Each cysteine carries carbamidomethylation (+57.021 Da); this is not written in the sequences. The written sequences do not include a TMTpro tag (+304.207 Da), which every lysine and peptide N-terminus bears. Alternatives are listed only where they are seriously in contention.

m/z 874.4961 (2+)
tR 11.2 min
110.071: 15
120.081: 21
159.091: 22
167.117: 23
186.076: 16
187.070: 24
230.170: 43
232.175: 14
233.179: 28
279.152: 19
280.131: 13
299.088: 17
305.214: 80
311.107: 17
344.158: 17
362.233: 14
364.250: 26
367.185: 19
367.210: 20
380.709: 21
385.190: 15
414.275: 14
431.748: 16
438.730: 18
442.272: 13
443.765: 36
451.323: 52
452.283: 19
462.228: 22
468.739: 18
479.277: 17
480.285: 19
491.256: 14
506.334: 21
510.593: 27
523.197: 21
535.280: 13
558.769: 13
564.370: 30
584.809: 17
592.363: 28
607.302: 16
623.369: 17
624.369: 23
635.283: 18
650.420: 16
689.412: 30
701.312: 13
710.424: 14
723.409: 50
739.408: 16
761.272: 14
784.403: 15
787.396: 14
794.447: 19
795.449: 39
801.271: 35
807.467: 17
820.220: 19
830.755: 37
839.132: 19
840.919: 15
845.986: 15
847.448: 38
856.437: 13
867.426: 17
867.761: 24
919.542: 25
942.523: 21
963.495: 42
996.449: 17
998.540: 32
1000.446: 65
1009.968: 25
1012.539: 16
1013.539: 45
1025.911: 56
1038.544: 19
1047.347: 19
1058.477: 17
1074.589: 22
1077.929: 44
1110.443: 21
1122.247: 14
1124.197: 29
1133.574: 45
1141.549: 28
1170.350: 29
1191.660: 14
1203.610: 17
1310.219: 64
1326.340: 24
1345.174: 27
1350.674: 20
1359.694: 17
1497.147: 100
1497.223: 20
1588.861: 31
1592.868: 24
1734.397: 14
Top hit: SSIMAFAIGN[Deamidated]K [tentative]
Precursor neutral mass: 1746.978 Da
What each peak is: immonium F (120.081), cleaved tag (305.214), a(1) (364.250), y(1) (451.323), b(2) (479.277), a(3) (564.370), b(3) (592.363), y(3) (623.369), b(4) (723.409), b(5) (794.447), b(7) (1012.539)

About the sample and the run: Source organism: Homo sapiens. Sample details: run type: fraction series; material: spinal cord tissue; extract: high-pH reversed-phase peptide fraction; fraction: 23. Protein cleavage by trypsin. Peptides were fragmented with HCD and the spectra were recorded on Orbitrap Astral.